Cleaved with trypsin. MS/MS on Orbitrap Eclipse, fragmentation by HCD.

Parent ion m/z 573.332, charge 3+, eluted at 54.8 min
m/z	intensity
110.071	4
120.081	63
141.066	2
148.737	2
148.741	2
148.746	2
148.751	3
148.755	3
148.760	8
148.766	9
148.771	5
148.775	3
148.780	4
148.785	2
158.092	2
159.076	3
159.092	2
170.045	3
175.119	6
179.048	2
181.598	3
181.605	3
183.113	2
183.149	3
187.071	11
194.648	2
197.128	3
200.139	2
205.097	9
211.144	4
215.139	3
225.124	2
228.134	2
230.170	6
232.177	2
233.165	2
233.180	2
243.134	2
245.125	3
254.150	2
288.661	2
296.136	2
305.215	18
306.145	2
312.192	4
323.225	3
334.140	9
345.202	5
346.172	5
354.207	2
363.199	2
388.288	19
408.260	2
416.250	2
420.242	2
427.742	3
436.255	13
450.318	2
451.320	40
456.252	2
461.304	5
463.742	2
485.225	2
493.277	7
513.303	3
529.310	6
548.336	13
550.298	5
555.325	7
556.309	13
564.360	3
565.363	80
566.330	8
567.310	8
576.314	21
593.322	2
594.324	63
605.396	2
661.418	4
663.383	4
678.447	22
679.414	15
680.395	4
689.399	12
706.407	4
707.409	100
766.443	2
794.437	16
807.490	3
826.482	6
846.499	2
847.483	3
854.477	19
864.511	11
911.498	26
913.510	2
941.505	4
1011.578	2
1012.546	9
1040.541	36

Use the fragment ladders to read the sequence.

For the precursor at m/z 573.332 in charge state 3+, the neutral mass is 1716.974 Da.

With water plus a proton (19.018) as the starting point, the y ladder from the C-terminus reads:
y1 451.320: +432.302 = K(+304.21)
y2 565.363: +114.043 = N
y3 678.447: +113.084 = L/I
y4 807.490: +129.043 = E
y5 864.511: +57.021 = G
y6 1011.578: +147.067 = F
Last y -> MH+ (whole peptide): 706.40 = a stretch that the mass alone does not identify

b ladder (N-terminus first), start = proton (1.007):
b1 436.255: +435.248 = M with the terminal +304.21
b2 493.277: +57.022 = G
b3 594.324: +101.047 = T
b4 707.409: +113.085 = L/I
b5 854.477: +147.068 = F
b6 911.498: +57.021 = G
b7 1040.541: +129.043 = E
Delta (MH+ - H2O - last b): 659.43 = a stretch that the mass alone does not identify

The spectrum is assigned to (+304.21)-MGTLFGELNK(+304.21), calculated mass 1716.973 Da. The ladders do not distinguish L from I.

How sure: 99%
Fragment matches:
- y1, 451.320
- y2, 565.363
- y3, 678.447
- y4, 807.490
- y5, 864.511
- y6, 1011.578
- b1, 436.255
- b2, 493.277
- b3, 594.324
- b4, 707.409
- b5, 854.477
- b6, 911.498
- b7, 1040.541
- y2-17, 548.336
- y3-17, 661.418
- y5-18, 846.499
- y5-17, 847.483
- b3-18, 576.314
- b4-18, 689.399
- a1, 408.260
- a3, 566.330
- a4, 679.414
- a5, 826.482
- a7, 1012.546
- int(GT-18), 141.066
- int(GT), 159.076
- int(GE), 187.071
- int(TL-18), 197.128
- int(LN-28), 200.139
- int(FG), 205.097
- int(TL), 215.139
- int(EL-18), 225.124
- int(LN), 228.134
- int(EL), 243.134
- int(FGE), 334.140
- immonium F, 120.081
- cleaved tag, 305.215